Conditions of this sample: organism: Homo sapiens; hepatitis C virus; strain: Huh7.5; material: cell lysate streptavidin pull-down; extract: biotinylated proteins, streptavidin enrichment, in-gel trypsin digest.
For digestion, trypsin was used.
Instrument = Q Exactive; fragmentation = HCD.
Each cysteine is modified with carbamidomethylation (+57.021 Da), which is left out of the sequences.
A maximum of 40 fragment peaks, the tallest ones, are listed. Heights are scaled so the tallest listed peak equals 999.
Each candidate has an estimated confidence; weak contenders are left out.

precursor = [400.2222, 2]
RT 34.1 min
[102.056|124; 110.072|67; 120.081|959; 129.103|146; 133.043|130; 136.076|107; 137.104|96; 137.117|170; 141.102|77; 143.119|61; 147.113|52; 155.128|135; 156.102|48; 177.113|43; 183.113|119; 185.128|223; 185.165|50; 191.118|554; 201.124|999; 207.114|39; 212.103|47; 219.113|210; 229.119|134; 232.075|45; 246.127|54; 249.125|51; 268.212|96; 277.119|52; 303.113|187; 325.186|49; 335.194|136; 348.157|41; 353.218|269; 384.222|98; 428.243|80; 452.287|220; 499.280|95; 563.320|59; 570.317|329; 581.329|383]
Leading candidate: AFEVPAR[+10.0083] 98%
Modifications: a heavy SILAC label on R7
Error: +4.4 ppm
Share of listed intensity explained: 63%
From protein: Villin-1 (VIL1, P09327)
Observed mass: 798.430 Da
Residues whose order the peaks leave open: A1-F2, P5-A6
Peaks accounted for: 201.124 [int(EV-CO)]; 120.081 [immonium F]; 191.118 [a(2)]; 581.329 [y(5)]; 353.218 [y(3)]; 185.128 [y(1)]; 452.287 [y(4)]; 219.113 [b(2)]; 229.119 [int(EV)]; 102.056 [immonium E]; 563.320 [y(5)-H2O]; 277.119 [int(FE)]; 249.125 [int(FE-CO)]; 348.157 [b(3)]